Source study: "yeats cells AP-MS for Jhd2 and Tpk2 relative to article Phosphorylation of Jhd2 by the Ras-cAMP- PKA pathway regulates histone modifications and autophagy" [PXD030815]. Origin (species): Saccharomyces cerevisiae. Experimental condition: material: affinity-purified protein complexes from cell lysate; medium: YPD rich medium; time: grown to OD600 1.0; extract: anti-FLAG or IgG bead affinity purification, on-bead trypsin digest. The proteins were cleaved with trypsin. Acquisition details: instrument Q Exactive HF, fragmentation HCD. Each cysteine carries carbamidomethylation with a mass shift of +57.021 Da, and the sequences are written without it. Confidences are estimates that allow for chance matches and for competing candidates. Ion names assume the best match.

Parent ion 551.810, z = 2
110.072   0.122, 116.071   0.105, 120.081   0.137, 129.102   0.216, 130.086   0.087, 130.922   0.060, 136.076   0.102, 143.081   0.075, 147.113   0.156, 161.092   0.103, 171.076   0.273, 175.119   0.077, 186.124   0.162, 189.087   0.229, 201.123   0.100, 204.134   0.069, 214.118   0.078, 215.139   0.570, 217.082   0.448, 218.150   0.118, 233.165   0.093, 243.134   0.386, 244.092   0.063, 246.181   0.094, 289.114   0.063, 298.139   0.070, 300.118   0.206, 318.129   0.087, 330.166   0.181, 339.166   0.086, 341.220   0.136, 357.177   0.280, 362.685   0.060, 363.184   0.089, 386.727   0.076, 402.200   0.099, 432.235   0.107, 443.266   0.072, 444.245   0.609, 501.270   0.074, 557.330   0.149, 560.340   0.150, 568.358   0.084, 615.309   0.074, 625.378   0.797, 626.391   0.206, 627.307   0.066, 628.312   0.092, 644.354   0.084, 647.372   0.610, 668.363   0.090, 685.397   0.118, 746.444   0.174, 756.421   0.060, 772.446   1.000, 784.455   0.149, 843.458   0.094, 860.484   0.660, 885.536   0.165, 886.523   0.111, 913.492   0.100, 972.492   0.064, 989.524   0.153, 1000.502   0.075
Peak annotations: 147.11 y1 +K | 246.18 y2 +V | 560.34 y5 +SNI | 647.37 y6 +S | 746.44 y7 +V | 860.48 y8 +N | 989.52 y9 +E | 243.13 b2 +LE | 357.18 b3 +N | 129.10 y1-H2O | 130.09 y1-NH3 | 843.46 y8-NH3 | 972.49 y9-NH3 | 339.17 b3-H2O | 215.14 a2 | 289.11 SSN internal | 402.20 SSNI internal
Candidates:
#1 LENVSSNIVK, 0.99
Modifications: none; Theoretical neutral mass: 1101.6030 Da; Share of listed intensity explained: 34%; Protein match: Small ribosomal subunit protein uS10 (RPS20, P38701); Location: 34-43; Neutral mass: 1101.605 Da; Order not fixed by the main ion series: S6-I8